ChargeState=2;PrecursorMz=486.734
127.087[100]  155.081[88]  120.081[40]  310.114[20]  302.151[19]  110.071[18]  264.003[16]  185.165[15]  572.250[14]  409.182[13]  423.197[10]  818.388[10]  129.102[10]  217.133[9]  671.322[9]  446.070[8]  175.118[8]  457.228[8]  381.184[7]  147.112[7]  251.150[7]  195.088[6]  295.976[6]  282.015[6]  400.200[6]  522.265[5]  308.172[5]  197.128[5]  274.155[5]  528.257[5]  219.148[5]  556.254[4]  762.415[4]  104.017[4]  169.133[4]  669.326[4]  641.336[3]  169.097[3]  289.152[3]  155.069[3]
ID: GPFVDGHLM
Confidence in the match: 0.99
Formula: C44H65N11O12S
Calculated mass: 971.4535 Da
Source protein: Small ribosomal subunit protein uS19 (rpsS, P21476)
Precursor neutral mass: 971.453 Da
Termini: one end was not made by the enzyme
Residues the ladder does not order: G1-P2, H7-M9
Fragment assignments: 110.07 is immonium H; 120.08 is immonium F; 127.09 is a2; 155.08 is b2; 195.09 is int GH; 251.15 is int HL; 274.16 is a3; 302.15 is b3; 308.17 is int GHL; 310.11 is int DGH; 400.20 is y3; 409.18 is int VDGH; 423.20 is int DGHL; 457.23 is y4; 572.25 is y5; 671.32 is y6; 818.39 is y7

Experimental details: In terms of species, the sample is from Bacillus subtilis subsp. subtilis str. 168. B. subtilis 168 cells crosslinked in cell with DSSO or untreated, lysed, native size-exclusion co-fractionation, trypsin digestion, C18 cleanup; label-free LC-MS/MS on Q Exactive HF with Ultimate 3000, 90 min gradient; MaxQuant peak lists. Recorded for this sample: strain: 168. The proteins were cleaved with trypsin.